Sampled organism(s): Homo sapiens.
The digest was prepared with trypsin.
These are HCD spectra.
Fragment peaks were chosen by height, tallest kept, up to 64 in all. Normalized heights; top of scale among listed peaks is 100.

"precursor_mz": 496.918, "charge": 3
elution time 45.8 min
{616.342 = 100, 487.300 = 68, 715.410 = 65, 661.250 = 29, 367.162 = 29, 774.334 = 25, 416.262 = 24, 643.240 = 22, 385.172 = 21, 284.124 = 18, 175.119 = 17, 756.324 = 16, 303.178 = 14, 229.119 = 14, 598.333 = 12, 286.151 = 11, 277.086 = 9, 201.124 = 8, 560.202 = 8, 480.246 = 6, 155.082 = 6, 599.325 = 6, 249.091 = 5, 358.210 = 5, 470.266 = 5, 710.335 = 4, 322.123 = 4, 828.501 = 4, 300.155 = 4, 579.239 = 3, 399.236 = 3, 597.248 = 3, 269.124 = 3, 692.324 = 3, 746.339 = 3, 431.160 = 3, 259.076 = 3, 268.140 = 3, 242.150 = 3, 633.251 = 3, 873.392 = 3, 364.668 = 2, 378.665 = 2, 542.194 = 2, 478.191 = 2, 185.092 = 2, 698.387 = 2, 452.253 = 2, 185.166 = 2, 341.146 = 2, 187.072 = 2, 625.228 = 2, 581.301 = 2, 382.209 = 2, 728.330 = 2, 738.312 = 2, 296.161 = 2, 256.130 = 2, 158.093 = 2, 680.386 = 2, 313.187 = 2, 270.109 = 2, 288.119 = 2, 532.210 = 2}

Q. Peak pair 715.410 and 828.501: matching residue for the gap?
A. The gap amounts to 113.091; the matching residue is leucine or isoleucine (L/I) at residue mass 113.084.

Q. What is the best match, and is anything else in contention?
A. M[Oxidation]EPGETIVEALQR
How sure: 0.99

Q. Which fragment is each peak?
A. internal PG = 155.082, y_1-NH3 = 158.093, y_1 = 175.119, internal GE = 187.072, internal VE-CO = 201.124, internal VE = 229.119, internal LQ = 242.150, a_2 = 249.091, b_2-H2O = 259.076, internal GET-H2O = 270.109, b_2 = 277.086, internal EPG = 284.124, y_2-NH3 = 286.151, internal GET = 288.119, internal VEA = 300.155, y_2 = 303.178, internal ALQ = 313.187, y_6++ = 358.210, b_4-CH4SO = 367.162, internal PGET = 385.172, y_3-NH3 = 399.236, y_3 = 416.262, b_4 = 431.160, y_4 = 487.300, a_5 = 532.210, b_5-H2O = 542.194, b_5 = 560.202, b_6-CH4SO = 597.248, y_5-H2O = 598.333, y_5 = 616.342, a_6 = 633.251, b_6-H2O = 643.240, b_6 = 661.250, y_6-NH3 = 698.387, b_7-CH4SO = 710.335, y_6 = 715.410, a_7 = 746.339, b_7-H2O = 756.324, b_7 = 774.334, y_7 = 828.501

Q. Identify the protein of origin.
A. 8-oxo-dGDP phosphatase NUDT18 (NUDT18, Q6ZVK8), residues 78 to 90.

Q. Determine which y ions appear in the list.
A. y1, y2, y3, y4, y5, y6 and y7.

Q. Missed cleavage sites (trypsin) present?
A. Missed sites: 0.

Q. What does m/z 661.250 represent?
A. m/z 661.250 is identified as b_6, representing the first 6 residues (MEPGET), charge 1+.